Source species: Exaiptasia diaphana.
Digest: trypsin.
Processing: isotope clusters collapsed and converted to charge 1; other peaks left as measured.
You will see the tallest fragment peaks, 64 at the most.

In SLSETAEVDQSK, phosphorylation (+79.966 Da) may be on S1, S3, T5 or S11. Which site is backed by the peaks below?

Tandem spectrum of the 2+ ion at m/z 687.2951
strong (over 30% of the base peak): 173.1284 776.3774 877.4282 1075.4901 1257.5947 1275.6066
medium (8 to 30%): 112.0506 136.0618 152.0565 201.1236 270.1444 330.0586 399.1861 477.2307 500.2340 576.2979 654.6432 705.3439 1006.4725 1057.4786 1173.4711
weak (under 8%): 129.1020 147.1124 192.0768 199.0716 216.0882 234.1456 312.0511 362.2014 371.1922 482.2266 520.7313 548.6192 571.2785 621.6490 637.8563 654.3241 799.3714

S3 bears the modification, and the peptide is SLS[+79.9663]ETAEVDQSK. Supporting ion data: b2 at 201.1236 and y10 at 1173.4711. Fit: S3, not S1. What is seen for y8 at 877.4282 and y9 at 1006.4725 fits S3 and does not fit T5. What is seen for y6 at 705.3439, y7 at 776.3774 and y8 at 877.4282 fits S3 and does not fit S11.

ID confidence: 99%
Assignments: y1-H2O 129.10; y1 147.11; a2 173.13; b2 201.12; y2 234.15; b3-H3PO4 270.14; y3 362.20; b4-H3PO4 399.19; y4 477.23; b5-H3PO4 500.23; b6-H3PO4 571.28; y5 576.30; y6 705.34; y7 776.38; b8-H3PO4 799.37; y8 877.43; y9 1006.47; y10-H3PO4 1075.49; y10 1173.47